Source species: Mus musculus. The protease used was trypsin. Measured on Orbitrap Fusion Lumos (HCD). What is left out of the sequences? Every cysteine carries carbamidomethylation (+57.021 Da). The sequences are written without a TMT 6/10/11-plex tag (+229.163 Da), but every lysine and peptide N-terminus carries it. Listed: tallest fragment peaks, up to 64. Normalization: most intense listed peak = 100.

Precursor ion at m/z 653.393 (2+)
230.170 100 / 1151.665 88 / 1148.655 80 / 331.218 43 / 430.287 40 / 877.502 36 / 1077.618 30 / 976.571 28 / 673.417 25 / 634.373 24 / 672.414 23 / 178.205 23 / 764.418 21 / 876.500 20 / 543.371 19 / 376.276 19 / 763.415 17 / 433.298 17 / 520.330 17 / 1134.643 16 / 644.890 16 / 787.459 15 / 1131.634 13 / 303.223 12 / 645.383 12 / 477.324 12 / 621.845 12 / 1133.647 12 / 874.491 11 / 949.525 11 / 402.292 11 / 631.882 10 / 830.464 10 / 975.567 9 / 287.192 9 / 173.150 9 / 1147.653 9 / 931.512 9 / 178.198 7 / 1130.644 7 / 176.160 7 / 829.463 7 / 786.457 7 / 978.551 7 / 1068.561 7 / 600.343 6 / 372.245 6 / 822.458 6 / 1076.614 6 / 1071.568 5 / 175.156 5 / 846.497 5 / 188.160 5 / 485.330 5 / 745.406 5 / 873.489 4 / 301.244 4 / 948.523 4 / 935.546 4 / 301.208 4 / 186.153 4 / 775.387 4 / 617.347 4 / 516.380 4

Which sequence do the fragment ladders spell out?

The uncharged mass of the precursor at m/z 653.393 (2+) is 1304.771 Da.

y series (read from the C-terminus; start 19.018, water plus a proton):
y1 376.276: +357.258 = K(+229.16)
y2 433.298: +57.022 = G
y3 520.330: +87.032 = S
y4 634.373: +114.043 = N
y5 763.415: +129.042 = E
y6 876.500: +113.085 = L/I
y7 975.567: +99.067 = V
MH+ - last y ion: 330.21 = T with the terminal +229.16

We read the b series from the N-terminus, starting from a proton (1.007):
b1 331.218: +330.211 = T with the terminal +229.16
b2 430.287: +99.069 = V
b3 543.371: +113.084 = L/I
b4 672.414: +129.043 = E
b5 786.457: +114.043 = N
b6 873.489: +87.032 = S
Taking water and the last b ion from MH+ leaves 414.28 = a gap, perhaps G + K(+229.16)

Matched to TVLENSGK, 1304.771 Da calc. These steps cannot tell L from I.

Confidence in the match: 0.99
Fragment matches:
ion	m/z
tag ion	230.170
a1	303.223
b1	331.218
y1	376.276
a2	402.292
b2	430.287
y2	433.298
y3	520.330
b3	543.371
y4-NH3	617.347
y4	634.373
b4	672.414
y5-H2O	745.406
y5	763.415
b5	786.457
b6	873.489
y6	876.500
y7	975.567